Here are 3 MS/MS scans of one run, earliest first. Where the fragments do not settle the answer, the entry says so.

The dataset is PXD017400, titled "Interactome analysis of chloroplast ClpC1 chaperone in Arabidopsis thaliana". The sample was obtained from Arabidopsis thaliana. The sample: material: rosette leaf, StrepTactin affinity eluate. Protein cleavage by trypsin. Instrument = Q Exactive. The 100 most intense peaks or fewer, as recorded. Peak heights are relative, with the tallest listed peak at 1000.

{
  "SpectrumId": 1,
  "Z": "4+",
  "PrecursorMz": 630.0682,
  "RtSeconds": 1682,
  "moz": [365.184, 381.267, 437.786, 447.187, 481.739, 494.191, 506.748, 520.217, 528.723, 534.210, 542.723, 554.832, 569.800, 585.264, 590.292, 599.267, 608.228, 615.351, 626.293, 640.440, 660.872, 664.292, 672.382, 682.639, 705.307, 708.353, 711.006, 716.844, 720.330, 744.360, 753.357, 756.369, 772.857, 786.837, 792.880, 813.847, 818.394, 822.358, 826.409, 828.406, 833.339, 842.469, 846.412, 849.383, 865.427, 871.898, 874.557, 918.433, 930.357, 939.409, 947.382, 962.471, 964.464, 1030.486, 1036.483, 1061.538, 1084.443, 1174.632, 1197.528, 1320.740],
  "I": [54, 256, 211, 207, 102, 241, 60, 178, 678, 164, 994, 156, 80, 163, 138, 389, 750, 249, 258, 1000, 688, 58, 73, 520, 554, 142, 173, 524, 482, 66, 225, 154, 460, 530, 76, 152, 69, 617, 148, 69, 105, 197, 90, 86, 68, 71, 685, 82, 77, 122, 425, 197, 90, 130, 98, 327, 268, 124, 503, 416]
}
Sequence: C[+57.0215]VHN[-17.0265]NPQGGHLPDYAPHPAIVLK 0.55; alternatively C[+57.0215]VHNN[-17.0265]PQGGHLPDYAPHPAIVLK 0.20
The doubt is over which residue is modified.
Fragment assignments for the first candidate: 640.440 (y6) | 542.723 (b10(2+)) | 608.228 (b5) | 660.872 (y12(2+)) | 874.557 (y8) | 822.358 (b15(2+)) | 705.307 (b13(2+)) | 786.837 (b14(2+)) | 682.639 (b19(3+)) | 1197.528 (b11) | 720.330 (b20(3+)) | 947.382 (b9) | 1320.740 (y12) | 599.267 (b11(2+)) | 1084.443 (b10) | 494.191 (b4) | 753.357 (b21(3+)) | 437.786 (y8(2+)) | 447.187 (int. PDYA) | 534.210 (b10-NH3(2+)) | 554.832 (y10(2+)) | 813.847 (b15-NH3(2+)) | 939.409 (b17(2+)) | 833.339 (b7) | 930.357 (b9-NH3)

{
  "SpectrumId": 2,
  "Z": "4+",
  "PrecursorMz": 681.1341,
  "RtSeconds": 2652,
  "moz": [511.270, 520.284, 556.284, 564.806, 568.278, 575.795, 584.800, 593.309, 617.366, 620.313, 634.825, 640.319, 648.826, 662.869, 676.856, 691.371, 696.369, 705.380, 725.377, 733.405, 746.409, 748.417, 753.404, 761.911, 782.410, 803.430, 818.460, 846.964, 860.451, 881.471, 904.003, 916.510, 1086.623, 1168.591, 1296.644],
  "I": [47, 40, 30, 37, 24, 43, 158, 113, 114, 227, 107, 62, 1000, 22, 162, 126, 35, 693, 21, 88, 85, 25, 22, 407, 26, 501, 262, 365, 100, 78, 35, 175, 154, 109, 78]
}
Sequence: RLGH[+57.0215]NFVGTEQILLGLIGEGTGIAAK 0.50; alternatively [+57.0215]-RLGHNFVGTEQILLGLIGEGTGIAAK 0.10
The doubt is over which residue is modified.
Fragment assignments for the first candidate: 648.826 (b11(2+)) | 705.380 (b12(2+)) | 803.430 (y9) | 761.911 (b13(2+)) | 846.964 (b15(2+)) | 818.460 (b14(2+)) | 916.510 (y10) | 584.800 (b10(2+)) | 1086.623 (y12) | 617.366 (y7) | 1168.591 (b10) | 746.409 (y8) | 1296.644 (b11) | 881.471 (b7) | 640.319 (b11-NH3(2+)) | 511.270 (b9-H2O(2+)) | 575.795 (b10-H2O(2+)) | 520.284 (b9(2+)) | 696.369 (b12-H2O(2+)) | 782.410 (b6) | 753.404 (b13-NH3(2+))

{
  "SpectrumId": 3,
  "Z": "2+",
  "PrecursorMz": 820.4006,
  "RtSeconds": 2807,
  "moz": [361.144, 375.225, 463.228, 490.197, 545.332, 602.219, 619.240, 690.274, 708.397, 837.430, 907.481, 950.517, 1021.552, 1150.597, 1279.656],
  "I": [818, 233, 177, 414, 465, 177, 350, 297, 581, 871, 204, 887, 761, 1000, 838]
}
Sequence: [+27.9949]-FNAEEAIEYGLIDK 0.90
Elemental formula: C74H110N16O26; Precursor mass error: +5.4 ppm
Fragment assignments: 1150.597 (y10) | 950.517 (y8) | 837.430 (y7) | 1279.656 (y11) | 361.144 (b3) | 1021.552 (y9) | 708.397 (y6) | 545.332 (y5) | 490.197 (b4) | 619.240 (b5) | 690.274 (b6) | 375.225 (y3) | 602.219 (b5-NH3)